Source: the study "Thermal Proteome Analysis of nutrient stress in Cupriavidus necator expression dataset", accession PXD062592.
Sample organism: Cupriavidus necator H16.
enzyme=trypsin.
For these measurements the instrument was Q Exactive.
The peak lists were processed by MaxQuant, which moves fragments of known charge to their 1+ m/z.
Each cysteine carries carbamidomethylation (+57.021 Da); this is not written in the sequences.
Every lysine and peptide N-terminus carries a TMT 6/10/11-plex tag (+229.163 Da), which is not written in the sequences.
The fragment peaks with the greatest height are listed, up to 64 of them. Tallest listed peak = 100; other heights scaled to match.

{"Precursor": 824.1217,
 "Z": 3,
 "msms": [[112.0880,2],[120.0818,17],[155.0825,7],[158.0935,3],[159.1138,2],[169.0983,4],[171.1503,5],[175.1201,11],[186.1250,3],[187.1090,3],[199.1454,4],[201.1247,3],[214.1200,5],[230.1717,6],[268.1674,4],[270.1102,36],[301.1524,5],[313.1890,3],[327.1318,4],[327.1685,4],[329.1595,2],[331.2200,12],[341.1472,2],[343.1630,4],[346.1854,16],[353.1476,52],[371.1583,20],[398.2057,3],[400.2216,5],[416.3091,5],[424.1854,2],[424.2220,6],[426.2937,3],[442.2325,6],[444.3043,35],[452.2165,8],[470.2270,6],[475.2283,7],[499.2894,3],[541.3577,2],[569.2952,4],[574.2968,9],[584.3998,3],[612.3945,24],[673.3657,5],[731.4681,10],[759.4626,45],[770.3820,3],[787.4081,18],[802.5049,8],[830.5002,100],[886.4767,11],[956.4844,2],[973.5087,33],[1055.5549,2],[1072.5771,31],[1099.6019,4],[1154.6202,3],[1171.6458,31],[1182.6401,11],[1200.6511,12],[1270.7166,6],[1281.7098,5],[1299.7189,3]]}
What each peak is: 175.1201 = y1, 346.1854 = y3, 475.2283 = y4, 574.2968 = y5, 673.3657 = y6, 787.4081 = y7, 886.4767 = y8, 973.5087 = y9, 1072.5771 = y10, 1171.6458 = y11, 1270.7166 = y12, 331.2200 = b1, 444.3043 = b2, 541.3577 = b3, 612.3945 = b4, 759.4626 = b5, 830.5002 = b6, 1099.6019 = b9, 1200.6511 = b10, 1299.7189 = b11, 158.0935 = y1-17, 329.1595 = y3-17, 770.3820 = y7-17, 956.4844 = y9-17, 1055.5549 = y10-17, 1154.6202 = y11-17, 426.2937 = b2-18, 1182.6401 = b10-18, 1281.7098 = b11-18, 416.3091 = a2, 584.3998 = a4, 731.4681 = a5, 802.5049 = a6, 155.0825 = internal PG, 159.1138 = internal VS-28, 169.0983 = internal PA, 171.1503 = internal VV-28, 186.1250 = internal VN-28, 187.1090 = internal VS, 199.1454 = internal VV, 201.1247 = internal TV, 214.1200 = internal VN, 270.1102 = internal PGD, 301.1524 = internal SVN, 313.1890 = internal VNV, 341.1472 = internal APGD, 371.1583 = internal PGDT, 400.2216 = internal VSVN, 442.2325 = internal NVVE, 470.2270 = internal PGDTV, 569.2952 = internal PGDTVV, 112.0880 = Imm-R-17, 120.0818 = Imm-F, 230.1717 = tag ion
Candidate: TIPAFAPGDTVVVSVNVVEGNR (confidence 0.99)
Mods: only the fixed ones | Calculated monoisotopic mass: 2469.3430 Da | Mass error: +0.1 ppm | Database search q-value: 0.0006 | Protein match: Large ribosomal subunit protein bL19 (rplS, Q0KD78) | Protein positions: 20-41 | Observed mass: 2469.343 Da | Order taken from the database: P7-D9, G20-N21